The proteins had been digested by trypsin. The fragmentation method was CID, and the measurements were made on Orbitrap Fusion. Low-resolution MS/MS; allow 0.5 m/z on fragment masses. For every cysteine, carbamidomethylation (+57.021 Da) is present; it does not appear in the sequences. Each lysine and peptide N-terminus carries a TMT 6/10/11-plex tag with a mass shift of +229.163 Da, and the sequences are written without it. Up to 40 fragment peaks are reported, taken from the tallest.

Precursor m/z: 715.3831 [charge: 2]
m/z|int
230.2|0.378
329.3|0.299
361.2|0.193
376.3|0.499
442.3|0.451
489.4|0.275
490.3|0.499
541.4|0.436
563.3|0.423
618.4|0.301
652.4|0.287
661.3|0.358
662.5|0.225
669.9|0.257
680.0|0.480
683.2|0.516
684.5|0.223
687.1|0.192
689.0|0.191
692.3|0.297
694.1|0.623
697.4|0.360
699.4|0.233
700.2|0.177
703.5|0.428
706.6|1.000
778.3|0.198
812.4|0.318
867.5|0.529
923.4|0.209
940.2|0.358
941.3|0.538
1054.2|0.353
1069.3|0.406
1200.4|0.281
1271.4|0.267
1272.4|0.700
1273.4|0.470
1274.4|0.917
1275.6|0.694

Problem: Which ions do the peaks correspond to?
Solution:
m/z 376.3: y1 +K
m/z 489.4: y2 +L
m/z 652.4: y3 +Y
m/z 812.4: y4 +C
m/z 940.2: y5 +Q
m/z 1069.3: y6 +E
m/z 361.2: b1 +M
m/z 490.3: b2 +E
m/z 618.4: b3 +Q
m/z 778.3: b4 +C
m/z 941.3: b5 +Y
m/z 923.4: y5-NH3 or b5-H2O
m/z 706.6: precursor-H2O^2

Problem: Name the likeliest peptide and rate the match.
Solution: MEQCYLK, 99%